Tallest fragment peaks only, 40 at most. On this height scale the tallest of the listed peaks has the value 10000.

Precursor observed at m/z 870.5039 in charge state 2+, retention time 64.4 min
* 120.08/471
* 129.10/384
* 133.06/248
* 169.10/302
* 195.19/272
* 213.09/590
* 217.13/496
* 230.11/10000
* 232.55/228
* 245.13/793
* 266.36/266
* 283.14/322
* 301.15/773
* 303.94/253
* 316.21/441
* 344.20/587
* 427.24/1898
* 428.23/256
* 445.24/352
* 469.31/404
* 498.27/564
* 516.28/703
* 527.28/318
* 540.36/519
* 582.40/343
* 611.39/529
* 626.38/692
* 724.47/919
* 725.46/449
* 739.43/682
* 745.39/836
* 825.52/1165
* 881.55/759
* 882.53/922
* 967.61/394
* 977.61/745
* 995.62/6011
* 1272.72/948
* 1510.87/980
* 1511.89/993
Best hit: VAAKVAALTGLPFVTAPN (confidence 0.99)
Mods: none
Chemical formula: C81H134N20O22
Theoretical neutral mass: 1738.9982 Da
Cleavages seen: 10 of 17
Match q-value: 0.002
Protein match: Fumarate hydratase, mitochondrial (FH, P07954)
Fragment annotation:
120.08 imm. F
133.06 y1
169.10 AP internal
213.09 y2-NH3
217.13 PF-CO internal
230.11 y2
245.13 PF internal
283.14 y3-H2O
301.15 y3
344.20 PFV internal
445.24 PFVT internal
469.31 b5
516.28 PFVTA internal
540.36 b6
611.39 b7
724.47 b8
745.39 y7
825.52 b9
882.53 b10
977.61 b11-H2O
995.62 b11

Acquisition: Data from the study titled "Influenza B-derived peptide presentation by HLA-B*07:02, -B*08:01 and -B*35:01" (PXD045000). Taxon: Homo sapiens. Conditions of this sample: strain: C1R.B*07:02; material: B-lymphoblastoid cells; genotype: transfected with HLA-B*07:02; treatment: uninfected; extract: HLA class I peptides immunopurified with W6/32 antibody; fraction: pool 9. The peptides were not produced by a protease digestion step. What were the spectra measured on? Q Exactive.